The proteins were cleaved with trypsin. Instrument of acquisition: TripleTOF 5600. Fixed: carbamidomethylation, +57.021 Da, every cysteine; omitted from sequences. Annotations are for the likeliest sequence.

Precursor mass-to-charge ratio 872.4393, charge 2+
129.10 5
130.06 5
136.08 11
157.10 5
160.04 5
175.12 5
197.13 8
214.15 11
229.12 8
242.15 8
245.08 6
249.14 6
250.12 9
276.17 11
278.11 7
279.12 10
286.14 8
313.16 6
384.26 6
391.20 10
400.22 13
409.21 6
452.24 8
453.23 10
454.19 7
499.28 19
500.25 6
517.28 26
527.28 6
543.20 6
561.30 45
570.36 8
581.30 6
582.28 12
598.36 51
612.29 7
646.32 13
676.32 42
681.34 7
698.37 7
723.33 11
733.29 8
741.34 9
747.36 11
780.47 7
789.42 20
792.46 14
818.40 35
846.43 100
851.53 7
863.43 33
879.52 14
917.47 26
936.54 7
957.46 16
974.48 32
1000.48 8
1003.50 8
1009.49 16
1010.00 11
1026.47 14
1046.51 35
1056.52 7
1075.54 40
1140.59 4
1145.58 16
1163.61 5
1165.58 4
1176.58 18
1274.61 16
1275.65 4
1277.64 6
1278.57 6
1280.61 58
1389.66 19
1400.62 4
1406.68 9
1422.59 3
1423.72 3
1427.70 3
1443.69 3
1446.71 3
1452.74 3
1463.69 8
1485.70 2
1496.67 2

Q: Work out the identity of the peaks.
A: 175.12: y(1) +R; 517.28: y(5); 646.32: y(6) +E; 747.36: y(7) +T; 818.40: y(8) +A; 917.47: y(9) +V; 1046.51: y(10) +E; 1145.58: y(11) +V; 1274.61: y(12) +E; 1389.66: y(13) +D; 242.15: b(2) +QL; 698.37: b(6); 500.25: y(5)-NH3; 1485.70: y(14)-NH3; 452.24: b(4)-H2O; 453.23: b(4)-NH3; 581.30: b(5)-H2O; 582.28: b(5)-NH3; 681.34: b(6)-NH3; 214.15: a(2); 863.43: prec-H2O^2

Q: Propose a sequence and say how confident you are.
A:
1. QLLDEVEVATEPTGSR, 99%

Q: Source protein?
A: Immunoglobulin binding protein 1 (IGBP1, A0A4X1VXZ5), residues 22 to 37.

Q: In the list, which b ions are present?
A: b2 and b6.